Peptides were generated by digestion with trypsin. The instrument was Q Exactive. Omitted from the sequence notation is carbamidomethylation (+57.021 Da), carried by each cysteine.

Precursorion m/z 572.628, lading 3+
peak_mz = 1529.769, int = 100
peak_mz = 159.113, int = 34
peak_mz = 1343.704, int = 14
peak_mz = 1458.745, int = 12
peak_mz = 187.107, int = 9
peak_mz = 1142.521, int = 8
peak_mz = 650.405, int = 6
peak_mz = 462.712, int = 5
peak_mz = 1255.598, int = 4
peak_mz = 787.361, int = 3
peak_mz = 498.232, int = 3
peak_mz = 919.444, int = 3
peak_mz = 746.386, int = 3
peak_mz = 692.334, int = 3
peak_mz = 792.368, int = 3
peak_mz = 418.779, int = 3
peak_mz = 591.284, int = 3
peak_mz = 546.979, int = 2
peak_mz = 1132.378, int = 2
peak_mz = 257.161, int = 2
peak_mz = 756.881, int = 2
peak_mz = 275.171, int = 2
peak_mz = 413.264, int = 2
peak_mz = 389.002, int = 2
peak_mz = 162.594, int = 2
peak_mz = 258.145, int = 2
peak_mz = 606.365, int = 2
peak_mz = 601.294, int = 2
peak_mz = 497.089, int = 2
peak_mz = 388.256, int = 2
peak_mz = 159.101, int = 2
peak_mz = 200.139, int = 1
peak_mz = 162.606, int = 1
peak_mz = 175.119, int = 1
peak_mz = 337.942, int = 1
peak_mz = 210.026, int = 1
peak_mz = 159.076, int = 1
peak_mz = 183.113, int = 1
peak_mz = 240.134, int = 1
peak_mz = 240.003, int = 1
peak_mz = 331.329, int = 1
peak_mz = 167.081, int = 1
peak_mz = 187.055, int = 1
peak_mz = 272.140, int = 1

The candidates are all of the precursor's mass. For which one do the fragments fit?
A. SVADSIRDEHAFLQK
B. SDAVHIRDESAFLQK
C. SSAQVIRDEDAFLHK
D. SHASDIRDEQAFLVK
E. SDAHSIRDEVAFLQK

The answer is A. The b and y ions that match come to 9 for A, 5 for B, 0 for C, 1 for D and 4 for E.

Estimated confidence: almost certain
Explained peaks:
159.113  a2+
187.107  b2+
240.134  b3-H2O+
257.161  y2-H2O+
258.145  b3+
275.171  y2+
388.256  y3+
591.284  b11++
606.365  y5+
756.881  y13-NH3++
1343.704  y11+
1458.745  y12+
1529.769  y13+